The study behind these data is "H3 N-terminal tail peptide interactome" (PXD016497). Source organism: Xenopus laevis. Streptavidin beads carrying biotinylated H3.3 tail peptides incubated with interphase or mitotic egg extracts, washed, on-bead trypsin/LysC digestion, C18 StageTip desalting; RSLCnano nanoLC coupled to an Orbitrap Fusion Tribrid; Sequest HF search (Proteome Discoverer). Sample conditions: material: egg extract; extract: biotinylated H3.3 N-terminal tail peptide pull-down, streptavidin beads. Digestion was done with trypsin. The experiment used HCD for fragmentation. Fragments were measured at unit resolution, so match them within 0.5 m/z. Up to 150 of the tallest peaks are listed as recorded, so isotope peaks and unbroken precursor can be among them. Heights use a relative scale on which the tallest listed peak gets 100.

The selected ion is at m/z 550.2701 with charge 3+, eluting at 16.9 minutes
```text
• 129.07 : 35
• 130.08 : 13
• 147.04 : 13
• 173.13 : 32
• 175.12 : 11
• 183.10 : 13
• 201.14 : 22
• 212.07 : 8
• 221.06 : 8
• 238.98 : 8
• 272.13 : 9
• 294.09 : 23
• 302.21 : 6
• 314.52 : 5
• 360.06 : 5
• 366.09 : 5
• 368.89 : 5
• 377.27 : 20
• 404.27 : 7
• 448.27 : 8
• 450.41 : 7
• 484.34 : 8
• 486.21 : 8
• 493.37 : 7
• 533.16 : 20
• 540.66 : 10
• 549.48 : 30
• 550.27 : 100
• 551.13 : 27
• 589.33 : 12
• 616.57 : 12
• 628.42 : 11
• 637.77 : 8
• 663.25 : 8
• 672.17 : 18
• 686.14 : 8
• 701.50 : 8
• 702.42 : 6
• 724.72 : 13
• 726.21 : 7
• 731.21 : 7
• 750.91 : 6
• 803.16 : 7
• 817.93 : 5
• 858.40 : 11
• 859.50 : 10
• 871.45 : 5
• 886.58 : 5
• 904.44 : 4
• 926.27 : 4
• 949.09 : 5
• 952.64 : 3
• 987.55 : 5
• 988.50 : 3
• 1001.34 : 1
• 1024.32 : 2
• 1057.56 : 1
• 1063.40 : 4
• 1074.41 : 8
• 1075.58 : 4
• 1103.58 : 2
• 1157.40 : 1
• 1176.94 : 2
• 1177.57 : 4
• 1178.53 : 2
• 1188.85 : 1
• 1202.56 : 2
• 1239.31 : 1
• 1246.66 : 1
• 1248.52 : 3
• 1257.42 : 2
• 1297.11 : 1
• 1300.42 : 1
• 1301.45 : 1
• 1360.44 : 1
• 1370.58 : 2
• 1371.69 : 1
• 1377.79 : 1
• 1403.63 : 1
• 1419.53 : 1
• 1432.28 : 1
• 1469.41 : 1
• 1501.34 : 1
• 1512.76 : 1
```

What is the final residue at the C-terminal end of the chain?
Lysine [K].

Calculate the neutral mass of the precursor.
It is 1647.788 Da, since (m/z − 1.00728) × 3 gives that value.

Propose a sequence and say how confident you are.
1) SLAEACSEGDVNAVRK [99%]

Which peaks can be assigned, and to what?
129.07: y1-H2O
147.04: y1
173.13: a2
183.10: b2-H2O
201.14: b2
272.13: b3
294.09: y5++
589.33: y11++
686.14: y6
724.72: y14++
858.40: y8
987.55: y9
988.50: y9 iso1
1057.56: y10-NH3
1074.41: y10
1075.58: y10 iso1
1177.57: y11
1178.53: y11 iso1
1248.52: y12